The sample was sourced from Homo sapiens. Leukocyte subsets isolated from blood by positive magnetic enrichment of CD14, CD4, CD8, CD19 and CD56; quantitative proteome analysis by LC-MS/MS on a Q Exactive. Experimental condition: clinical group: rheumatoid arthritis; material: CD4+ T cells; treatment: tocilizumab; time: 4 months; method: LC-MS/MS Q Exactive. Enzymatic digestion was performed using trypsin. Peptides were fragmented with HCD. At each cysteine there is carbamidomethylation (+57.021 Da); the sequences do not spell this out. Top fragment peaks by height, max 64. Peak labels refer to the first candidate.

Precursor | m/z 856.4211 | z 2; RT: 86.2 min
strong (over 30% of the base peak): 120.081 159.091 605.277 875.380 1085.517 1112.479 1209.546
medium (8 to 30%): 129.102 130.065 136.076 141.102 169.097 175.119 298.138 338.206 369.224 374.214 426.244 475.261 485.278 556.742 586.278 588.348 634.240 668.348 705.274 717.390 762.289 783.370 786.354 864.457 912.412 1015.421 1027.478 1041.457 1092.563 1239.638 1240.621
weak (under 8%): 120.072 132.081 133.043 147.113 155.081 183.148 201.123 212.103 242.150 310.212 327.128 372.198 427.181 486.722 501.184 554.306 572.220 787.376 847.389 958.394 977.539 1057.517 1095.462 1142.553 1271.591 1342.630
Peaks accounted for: y1 +R at 175.119 | y3 +PP at 369.224 | y4 +G at 426.244 | y6 +GA at 554.306 | y7 +N at 668.348 | y8 +D at 783.370 | y9 +E at 912.412 | y10 +E at 1041.457 | y11 +A at 1112.479 | y11^2 at 556.742 | y12 +P at 1209.546 | y12^2 at 605.277 | b2 +QL at 242.150 | b13 at 1342.630 | y11-NH3 at 1095.462 | b3-NH3 at 338.206 | b4-NH3 at 485.278 | int PA-CO at 141.102 | int GP at 155.081 | int PA at 169.097 | int PAE at 298.138 | int PAEE at 427.181 | imm. F at 120.081
Top candidate: QLLFPAEEDNGAGPPR with an M+1 precursor
Match confidence: 85%
Mods: none | Elemental formula: C75H115N21O25 | Bonds covered: 11 of 15 | Stretches of unproven order: Q1-L2, L3-F4, G11-A12